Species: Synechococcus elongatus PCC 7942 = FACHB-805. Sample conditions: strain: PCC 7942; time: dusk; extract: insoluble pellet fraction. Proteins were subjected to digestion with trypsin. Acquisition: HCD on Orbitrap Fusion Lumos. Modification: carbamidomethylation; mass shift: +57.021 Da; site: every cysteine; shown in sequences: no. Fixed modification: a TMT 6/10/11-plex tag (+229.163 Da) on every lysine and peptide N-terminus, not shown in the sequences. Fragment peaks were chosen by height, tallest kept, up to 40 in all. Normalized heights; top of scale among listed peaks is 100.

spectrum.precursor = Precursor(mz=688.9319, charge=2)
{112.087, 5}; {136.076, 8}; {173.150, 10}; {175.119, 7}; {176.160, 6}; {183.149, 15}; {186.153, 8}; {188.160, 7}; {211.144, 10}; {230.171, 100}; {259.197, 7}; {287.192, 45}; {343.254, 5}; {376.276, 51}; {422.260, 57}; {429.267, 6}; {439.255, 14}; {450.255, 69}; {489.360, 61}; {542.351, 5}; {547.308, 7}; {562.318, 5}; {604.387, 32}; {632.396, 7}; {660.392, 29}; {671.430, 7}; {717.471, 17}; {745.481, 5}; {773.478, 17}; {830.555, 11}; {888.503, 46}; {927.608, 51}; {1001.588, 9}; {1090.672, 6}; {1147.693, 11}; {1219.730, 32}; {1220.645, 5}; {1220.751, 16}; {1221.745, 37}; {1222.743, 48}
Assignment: GYPLIDIK 99%
Error: +0.8 ppm; Explained intensity: 75%; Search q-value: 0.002; From protein: Elongation factor G (fusA, Q31PV4); Protein's organism: Synechococcus elongatus; Order taken from the database: none
Ion assignments:
y1	376.276
y2	489.360
y3	604.387
y4	717.471
y5	830.555
y6	927.608
y7	1090.672
b1	287.192
b2	450.255
b3	547.308
b4	660.392
b5	773.478
b6	888.503
b7	1001.588
a1	259.197
a2	422.260
a4	632.396
a5	745.481
internal-PL-CO	183.149
internal-PL	211.144
internal-PLID	439.255
Imm-Y	136.076
tag ion	230.171